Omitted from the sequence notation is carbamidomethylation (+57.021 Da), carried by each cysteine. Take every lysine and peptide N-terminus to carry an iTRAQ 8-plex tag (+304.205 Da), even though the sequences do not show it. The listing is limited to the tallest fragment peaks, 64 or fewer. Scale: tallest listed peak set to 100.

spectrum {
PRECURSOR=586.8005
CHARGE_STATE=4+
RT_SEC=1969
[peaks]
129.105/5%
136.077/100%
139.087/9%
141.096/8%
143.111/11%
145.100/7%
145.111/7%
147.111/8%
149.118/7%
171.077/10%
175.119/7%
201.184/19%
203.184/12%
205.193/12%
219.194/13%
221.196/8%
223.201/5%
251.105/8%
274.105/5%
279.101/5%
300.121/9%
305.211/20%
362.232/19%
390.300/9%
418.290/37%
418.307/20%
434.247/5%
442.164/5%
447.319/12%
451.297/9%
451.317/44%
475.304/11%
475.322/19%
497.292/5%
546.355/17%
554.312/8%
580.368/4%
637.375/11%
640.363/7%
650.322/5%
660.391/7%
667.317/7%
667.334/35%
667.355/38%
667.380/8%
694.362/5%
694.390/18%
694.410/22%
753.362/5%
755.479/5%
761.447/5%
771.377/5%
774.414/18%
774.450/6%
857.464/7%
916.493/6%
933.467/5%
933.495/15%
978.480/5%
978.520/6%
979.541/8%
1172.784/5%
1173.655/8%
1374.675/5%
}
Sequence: IQNTGDYYDLYGGEK
Reliability: 0.99
Other candidates: -
Modifications: only the fixed ones
Calculated mass: 2343.1844 Da
Precursor error: -4.9 ppm
Backbone bonds with an ion: 11 of 14
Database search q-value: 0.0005
Source protein: Tyrosine-protein phosphatase non-receptor type (PTPN11, A0ABI7YC72)
Residues: 56-70
Organism: Felis catus
Order not fixed by the main ion series: G5-D6, Y7-D9
Ion assignments: 136.077 (Y immonium), 274.105 (internal-TGD), 305.211 (cleaved tag), 390.300 (a1), 418.290 (b1), 442.164 (internal-DYY), 451.317 (y1), 546.355 (b2), 580.368 (y2), 637.375 (y3), 660.391 (b3), 694.410 (y4), 761.447 (b4), 857.464 (y5), 933.495 (b6), 1374.675 (b9)

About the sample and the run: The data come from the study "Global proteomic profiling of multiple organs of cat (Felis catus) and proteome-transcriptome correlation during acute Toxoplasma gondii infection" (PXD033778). The material is from Felis catus. Recorded for this sample: time: 7 days post-infection. Digestion protease: trypsin. Instrument used: TripleTOF 5600.